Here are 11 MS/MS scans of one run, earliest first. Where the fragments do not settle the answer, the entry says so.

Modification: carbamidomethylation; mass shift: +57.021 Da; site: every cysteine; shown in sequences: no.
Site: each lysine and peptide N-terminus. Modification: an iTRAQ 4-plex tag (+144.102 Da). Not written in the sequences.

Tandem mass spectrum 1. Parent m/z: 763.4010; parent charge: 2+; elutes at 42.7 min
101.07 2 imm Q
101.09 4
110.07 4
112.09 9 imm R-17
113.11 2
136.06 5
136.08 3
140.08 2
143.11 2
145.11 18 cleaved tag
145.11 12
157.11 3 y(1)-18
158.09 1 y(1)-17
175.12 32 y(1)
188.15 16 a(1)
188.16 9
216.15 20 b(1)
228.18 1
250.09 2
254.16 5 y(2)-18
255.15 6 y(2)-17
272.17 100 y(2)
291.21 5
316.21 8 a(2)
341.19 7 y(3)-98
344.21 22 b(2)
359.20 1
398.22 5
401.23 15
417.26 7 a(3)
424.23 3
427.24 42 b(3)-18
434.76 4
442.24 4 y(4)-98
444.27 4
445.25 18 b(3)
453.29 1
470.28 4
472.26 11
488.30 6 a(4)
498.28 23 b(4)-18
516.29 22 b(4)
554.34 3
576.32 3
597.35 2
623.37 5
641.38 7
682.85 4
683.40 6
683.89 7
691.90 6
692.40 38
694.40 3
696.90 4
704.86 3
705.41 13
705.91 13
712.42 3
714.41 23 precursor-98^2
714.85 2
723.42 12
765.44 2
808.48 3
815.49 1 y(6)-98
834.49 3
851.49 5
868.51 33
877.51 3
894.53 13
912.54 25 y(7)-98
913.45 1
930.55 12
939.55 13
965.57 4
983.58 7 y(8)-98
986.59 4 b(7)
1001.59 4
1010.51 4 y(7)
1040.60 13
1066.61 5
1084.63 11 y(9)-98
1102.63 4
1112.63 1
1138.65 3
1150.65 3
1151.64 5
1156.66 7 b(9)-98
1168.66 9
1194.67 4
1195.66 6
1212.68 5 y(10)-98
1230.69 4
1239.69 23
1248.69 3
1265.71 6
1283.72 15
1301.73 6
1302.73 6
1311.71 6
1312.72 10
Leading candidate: AQTAPTKTS[Phospho]PR, probability 90%; else AQTAPTKT[Phospho]SPR, probability 5%
Same sequence; the site is what is uncertain.

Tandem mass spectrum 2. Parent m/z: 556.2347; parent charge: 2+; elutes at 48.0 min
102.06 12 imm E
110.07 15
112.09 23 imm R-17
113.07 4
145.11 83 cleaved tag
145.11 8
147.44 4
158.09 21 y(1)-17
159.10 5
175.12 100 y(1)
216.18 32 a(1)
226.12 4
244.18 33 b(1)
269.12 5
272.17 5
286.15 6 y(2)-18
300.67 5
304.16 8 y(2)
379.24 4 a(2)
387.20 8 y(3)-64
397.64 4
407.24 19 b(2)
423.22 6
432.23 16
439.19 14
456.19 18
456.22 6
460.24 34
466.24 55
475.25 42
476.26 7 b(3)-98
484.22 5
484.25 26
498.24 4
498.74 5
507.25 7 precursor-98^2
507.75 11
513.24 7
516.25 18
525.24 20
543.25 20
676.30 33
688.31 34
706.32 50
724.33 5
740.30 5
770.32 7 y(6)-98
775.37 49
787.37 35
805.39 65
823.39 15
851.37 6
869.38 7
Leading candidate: VYS[Phospho]SM[Oxidation]ER, probability 80%; else VYSS[Phospho]M[Oxidation]ER, probability 15%
Same sequence; the site is what is uncertain.

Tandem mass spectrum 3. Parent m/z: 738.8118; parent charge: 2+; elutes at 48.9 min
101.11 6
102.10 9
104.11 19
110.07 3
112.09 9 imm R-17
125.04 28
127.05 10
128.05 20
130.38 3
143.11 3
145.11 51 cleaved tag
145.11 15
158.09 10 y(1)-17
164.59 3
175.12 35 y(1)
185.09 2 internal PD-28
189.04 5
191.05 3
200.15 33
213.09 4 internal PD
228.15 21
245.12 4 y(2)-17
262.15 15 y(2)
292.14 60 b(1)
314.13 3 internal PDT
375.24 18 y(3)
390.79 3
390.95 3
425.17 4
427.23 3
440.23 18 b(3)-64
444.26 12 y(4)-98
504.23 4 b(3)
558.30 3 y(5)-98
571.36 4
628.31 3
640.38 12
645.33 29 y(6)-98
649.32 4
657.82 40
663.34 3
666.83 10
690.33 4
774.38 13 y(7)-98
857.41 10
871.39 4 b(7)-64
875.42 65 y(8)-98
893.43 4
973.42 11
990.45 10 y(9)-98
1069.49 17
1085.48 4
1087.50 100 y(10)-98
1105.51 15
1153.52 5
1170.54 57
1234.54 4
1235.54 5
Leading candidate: M[Oxidation]PDTESNS[Phospho]LSR, probability 95%

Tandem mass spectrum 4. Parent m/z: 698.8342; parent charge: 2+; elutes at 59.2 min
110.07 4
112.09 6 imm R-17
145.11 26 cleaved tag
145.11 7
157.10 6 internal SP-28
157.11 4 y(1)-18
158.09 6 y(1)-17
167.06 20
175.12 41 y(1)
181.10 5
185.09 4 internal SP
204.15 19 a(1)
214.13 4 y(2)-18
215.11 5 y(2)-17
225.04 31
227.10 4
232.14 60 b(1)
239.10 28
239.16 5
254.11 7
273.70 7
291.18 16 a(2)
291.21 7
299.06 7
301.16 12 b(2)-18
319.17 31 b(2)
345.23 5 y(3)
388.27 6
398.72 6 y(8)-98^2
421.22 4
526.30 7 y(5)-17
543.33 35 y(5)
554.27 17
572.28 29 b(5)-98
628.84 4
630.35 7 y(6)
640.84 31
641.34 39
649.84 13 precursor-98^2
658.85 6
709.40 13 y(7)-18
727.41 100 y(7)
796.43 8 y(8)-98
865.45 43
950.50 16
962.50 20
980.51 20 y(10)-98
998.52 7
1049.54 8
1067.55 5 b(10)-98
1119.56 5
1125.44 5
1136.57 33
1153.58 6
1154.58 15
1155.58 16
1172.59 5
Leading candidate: SSPSS[Phospho]PSPTLGR, probability 95%

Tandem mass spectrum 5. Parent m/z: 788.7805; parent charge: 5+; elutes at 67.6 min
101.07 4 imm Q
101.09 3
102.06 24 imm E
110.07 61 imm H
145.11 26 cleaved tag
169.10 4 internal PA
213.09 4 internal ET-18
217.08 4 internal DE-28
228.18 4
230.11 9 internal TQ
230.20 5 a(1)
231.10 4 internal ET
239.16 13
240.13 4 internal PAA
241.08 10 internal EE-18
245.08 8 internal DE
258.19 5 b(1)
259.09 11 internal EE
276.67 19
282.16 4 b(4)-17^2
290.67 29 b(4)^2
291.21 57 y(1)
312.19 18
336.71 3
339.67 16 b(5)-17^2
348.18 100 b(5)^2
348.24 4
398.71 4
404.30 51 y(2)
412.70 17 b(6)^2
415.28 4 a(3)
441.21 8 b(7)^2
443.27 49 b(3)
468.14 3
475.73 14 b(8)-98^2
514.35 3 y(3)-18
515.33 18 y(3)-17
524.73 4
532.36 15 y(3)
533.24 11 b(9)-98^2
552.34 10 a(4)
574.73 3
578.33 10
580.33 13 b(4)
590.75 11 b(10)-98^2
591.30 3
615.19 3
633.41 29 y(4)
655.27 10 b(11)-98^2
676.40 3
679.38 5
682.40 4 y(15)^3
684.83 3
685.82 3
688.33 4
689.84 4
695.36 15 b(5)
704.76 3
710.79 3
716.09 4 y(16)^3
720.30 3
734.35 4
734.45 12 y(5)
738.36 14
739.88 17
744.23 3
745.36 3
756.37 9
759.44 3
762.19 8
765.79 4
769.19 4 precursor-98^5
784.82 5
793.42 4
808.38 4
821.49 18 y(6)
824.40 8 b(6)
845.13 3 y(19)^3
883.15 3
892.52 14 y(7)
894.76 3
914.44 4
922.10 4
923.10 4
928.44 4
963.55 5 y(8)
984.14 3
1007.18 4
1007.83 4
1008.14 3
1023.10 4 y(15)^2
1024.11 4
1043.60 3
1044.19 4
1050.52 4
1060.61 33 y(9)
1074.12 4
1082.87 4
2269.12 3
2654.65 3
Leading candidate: LANHDEGS[Phospho]DDEEEETPKKQNTPAASTTQLK, probability 90%

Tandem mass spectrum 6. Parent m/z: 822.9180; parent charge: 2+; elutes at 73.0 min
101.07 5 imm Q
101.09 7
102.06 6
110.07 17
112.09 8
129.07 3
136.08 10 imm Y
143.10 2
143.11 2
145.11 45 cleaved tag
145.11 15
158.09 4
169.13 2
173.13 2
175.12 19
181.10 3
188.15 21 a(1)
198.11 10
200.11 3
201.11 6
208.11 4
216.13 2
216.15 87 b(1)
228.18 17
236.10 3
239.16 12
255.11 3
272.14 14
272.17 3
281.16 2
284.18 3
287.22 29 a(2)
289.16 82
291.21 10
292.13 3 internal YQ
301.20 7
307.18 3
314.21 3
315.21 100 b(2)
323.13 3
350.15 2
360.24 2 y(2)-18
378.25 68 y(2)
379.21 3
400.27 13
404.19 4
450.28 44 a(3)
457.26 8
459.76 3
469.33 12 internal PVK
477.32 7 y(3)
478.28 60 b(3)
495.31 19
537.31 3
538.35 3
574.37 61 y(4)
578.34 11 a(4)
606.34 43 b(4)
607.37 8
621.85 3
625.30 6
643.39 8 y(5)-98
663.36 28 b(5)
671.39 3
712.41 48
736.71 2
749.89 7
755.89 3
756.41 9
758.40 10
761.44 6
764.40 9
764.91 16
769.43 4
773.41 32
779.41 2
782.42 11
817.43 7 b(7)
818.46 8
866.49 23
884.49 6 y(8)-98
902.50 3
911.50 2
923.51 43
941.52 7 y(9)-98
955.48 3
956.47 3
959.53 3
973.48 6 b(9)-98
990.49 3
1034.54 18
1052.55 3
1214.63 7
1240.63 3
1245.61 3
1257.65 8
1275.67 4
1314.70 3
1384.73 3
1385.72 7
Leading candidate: AVYQGPGSS[Phospho]PVKS, probability 90%; else AVYQGPGS[Phospho]SPVKS, probability 5%
Same sequence; the site is what is uncertain.

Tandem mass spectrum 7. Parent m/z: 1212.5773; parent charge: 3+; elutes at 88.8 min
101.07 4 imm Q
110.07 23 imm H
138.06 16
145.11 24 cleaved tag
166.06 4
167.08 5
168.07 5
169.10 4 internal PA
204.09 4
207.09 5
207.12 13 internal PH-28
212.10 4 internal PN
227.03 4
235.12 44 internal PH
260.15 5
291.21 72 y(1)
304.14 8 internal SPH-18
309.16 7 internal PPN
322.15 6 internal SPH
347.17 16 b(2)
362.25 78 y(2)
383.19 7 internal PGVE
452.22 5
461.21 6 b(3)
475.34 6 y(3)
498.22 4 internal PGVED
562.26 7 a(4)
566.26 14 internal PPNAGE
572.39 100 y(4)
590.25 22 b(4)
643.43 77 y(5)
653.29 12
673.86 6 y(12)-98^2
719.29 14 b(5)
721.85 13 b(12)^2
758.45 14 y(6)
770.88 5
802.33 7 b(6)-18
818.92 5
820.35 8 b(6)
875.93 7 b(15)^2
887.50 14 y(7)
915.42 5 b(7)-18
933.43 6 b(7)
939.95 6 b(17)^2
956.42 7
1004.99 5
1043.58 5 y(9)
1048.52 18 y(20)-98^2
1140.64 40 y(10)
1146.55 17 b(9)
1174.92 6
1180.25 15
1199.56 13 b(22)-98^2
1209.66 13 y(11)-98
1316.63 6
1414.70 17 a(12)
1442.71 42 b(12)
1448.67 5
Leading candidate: SDNEETLGRPAQPPNAGESPHS[Phospho]PGVEDAPIAK, probability 95%

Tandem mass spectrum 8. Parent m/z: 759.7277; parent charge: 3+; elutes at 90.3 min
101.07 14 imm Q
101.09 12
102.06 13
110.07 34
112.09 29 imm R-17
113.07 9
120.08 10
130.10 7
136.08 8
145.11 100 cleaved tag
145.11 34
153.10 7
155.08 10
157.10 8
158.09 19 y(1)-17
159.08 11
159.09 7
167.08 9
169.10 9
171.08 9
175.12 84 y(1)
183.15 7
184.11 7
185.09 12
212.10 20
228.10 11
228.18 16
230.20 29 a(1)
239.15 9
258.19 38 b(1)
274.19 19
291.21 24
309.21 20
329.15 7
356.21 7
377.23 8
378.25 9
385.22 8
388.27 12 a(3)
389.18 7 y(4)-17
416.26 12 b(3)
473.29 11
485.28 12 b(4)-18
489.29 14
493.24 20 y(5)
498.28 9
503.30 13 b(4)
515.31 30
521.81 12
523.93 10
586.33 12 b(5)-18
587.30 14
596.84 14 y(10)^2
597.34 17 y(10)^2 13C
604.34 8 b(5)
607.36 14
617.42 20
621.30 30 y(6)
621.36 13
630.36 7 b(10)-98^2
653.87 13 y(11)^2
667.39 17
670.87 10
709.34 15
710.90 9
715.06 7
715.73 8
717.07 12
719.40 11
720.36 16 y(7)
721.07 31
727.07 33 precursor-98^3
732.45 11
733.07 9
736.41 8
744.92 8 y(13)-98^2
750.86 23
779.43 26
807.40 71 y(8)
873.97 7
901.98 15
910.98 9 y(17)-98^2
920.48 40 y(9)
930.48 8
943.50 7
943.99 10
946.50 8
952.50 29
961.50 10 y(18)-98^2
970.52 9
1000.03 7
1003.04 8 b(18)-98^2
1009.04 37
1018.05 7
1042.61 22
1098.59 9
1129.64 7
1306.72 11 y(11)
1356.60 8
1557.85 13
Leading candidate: LTGSTSS[Phospho]LNKLSVQSSGSR, probability 80%; else LTGSTS[Phospho]SLNKLSVQSSGSR, probability 15%
Same sequence; the site is what is uncertain.

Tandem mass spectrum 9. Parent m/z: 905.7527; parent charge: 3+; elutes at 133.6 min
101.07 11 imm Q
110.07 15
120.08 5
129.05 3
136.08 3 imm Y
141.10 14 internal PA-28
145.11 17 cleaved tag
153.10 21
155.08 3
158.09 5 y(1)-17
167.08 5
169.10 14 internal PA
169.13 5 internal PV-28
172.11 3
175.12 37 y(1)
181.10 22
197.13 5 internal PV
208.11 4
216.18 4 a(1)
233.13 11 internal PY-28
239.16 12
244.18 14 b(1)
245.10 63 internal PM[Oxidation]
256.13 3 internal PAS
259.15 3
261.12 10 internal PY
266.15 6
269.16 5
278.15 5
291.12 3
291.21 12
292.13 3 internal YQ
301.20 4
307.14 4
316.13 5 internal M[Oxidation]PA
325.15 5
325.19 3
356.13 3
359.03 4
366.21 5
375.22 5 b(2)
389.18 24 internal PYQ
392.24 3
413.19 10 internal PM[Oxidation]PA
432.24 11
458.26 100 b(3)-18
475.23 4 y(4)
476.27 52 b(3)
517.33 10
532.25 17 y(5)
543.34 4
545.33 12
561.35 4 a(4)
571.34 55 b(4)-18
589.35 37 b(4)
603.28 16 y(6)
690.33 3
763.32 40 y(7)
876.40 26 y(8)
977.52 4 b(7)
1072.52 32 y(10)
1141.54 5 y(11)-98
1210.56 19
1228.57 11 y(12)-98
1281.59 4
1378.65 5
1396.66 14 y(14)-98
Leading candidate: VMTIPYQPM[Oxidation]PASS[Phospho]PVICAGGQDR, probability 95%

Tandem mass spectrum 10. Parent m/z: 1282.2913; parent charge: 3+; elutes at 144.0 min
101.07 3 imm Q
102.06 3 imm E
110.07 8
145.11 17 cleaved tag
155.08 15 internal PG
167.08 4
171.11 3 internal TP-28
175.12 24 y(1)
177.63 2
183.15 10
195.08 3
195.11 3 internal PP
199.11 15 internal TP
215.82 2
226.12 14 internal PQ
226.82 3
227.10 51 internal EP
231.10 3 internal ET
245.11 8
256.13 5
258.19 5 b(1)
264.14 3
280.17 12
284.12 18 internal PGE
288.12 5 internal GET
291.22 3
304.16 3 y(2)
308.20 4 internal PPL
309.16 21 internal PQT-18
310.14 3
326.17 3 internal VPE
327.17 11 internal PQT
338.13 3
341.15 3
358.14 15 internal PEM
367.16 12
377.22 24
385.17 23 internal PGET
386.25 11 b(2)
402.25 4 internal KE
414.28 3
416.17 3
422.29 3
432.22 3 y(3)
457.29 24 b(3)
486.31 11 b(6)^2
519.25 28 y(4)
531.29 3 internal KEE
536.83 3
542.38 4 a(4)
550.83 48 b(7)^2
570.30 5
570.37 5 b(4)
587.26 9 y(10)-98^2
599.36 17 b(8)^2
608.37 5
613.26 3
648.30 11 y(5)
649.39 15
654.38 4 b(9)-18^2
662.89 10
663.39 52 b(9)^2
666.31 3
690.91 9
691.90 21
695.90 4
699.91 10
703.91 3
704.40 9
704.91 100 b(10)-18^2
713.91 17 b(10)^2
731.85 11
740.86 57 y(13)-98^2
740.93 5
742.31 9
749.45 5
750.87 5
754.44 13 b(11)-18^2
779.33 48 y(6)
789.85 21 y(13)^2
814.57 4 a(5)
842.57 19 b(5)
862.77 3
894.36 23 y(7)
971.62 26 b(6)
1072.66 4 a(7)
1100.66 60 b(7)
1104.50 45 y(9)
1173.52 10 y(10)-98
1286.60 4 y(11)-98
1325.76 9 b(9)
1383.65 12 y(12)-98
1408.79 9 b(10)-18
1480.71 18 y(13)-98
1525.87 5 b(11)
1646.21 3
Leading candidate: LQALKEEPQTVPEMPGETPPLS[Phospho]PIDMESQER, probability 99%

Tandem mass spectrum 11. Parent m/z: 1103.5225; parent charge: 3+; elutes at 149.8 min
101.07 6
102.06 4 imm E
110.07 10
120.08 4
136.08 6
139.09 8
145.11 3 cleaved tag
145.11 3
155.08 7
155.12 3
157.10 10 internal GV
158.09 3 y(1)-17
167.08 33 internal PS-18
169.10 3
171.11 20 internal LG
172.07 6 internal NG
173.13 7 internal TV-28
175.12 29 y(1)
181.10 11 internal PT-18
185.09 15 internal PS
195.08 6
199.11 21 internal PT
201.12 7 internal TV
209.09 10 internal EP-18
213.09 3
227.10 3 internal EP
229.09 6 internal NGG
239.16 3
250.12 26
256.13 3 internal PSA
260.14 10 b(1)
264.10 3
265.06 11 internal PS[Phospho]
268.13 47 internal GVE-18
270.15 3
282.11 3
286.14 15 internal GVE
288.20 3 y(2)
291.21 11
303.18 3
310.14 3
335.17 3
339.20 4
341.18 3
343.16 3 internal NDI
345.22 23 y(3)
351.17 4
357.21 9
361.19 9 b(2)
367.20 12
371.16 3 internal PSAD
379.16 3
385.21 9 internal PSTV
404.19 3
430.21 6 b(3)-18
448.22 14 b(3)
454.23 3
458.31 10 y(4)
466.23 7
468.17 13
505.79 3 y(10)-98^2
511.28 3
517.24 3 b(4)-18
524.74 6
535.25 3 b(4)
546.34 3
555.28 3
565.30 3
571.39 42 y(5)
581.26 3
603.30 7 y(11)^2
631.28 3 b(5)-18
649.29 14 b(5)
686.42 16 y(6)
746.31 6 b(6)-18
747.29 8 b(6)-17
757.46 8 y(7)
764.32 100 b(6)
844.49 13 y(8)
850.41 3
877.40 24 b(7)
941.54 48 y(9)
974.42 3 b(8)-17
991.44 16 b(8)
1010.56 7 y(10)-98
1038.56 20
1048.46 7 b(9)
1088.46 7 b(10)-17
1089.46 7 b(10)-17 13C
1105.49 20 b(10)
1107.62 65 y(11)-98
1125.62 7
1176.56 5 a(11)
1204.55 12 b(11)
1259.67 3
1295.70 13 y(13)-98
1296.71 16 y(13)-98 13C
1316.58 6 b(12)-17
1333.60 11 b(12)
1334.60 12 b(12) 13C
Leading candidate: DTSSNDINGGVEPTPSTVSTPS[Phospho]PSADLLGLR, probability 98%

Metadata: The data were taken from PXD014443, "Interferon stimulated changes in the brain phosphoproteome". The sample analysed here came from Mus musculus. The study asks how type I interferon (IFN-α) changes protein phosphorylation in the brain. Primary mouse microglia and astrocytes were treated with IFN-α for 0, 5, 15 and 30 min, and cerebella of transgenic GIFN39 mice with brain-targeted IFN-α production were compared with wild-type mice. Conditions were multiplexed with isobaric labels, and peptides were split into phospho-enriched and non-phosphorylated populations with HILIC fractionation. Enzyme used for proteolysis: trypsin. Data acquired on Q Exactive.